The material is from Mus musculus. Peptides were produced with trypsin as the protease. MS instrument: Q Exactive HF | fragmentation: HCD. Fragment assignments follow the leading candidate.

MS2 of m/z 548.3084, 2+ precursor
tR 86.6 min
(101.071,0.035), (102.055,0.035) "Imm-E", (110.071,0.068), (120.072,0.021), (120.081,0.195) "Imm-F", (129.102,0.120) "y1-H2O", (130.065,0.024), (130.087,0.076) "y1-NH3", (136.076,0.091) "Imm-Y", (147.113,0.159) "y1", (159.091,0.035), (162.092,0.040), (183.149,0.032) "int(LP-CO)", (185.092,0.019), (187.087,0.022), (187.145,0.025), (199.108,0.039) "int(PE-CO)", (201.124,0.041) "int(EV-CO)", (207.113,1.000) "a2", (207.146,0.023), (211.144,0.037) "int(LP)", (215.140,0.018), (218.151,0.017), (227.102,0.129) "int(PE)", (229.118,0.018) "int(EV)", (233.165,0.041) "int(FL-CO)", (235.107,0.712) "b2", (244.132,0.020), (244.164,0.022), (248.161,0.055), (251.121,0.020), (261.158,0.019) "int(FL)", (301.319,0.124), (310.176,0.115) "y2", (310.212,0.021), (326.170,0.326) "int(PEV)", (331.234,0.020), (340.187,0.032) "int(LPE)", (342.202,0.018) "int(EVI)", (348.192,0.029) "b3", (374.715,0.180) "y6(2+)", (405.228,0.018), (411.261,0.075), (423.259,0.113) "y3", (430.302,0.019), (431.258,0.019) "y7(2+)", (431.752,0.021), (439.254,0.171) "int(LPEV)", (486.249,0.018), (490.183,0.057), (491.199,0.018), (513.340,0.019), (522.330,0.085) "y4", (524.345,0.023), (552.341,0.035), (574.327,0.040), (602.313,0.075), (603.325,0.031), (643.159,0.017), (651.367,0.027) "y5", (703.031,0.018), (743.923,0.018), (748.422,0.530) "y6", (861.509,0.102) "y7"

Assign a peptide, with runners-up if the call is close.
SFLPEVIYK, 0.99